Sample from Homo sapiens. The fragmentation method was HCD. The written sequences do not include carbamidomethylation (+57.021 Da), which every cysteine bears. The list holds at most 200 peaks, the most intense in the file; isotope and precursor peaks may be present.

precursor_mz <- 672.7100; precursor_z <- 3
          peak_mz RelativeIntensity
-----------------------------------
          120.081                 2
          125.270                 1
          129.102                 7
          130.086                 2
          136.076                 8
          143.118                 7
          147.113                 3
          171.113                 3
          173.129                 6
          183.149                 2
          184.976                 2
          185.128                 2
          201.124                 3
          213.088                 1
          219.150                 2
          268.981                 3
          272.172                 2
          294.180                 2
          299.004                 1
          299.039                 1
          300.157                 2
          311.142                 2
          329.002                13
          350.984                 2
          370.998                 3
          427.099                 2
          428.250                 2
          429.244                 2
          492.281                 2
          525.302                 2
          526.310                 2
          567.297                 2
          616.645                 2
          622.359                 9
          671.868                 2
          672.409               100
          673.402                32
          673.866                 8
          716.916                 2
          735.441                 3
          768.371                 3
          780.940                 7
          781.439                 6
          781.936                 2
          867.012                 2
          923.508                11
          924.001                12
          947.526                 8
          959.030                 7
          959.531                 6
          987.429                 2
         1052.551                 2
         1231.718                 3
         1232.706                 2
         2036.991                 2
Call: VAN[+0.9840]GIESLGVKPDLPPPPSK
Conf.: 0.99
Modified residues: deamidation on N3
Monoisotopic mass: 2015.0939 Da
Error: +7.1 ppm
Protein's organism: Homo sapiens
Neutral mass: 2015.108 Da
Order not fixed by the main ion series: N3-I5, E6-L8, G9-K11, P12-D13, P17-S19
Peak identities: 129.102 y1-H2O+, 130.086 y1-NH3+, 143.118 a2+, 147.113 y1+, 171.113 b2+, 173.129 internal SL-CO, 201.124 internal SL, 213.088 internal PD, 300.157 internal GIE, 428.250 y4+, 525.302 y5+, 622.359 y6+, 735.441 y7+, 768.371 b8-NH3+, 780.940 y15++, 781.439 y15++ 13C, 781.936 y15++ 13C2, 923.508 y18++, 924.001 y18++ 13C, 947.526 y9+, 959.030 y19++, 959.531 y19++ 13C, 1052.551 b11-NH3+, 1231.718 y12+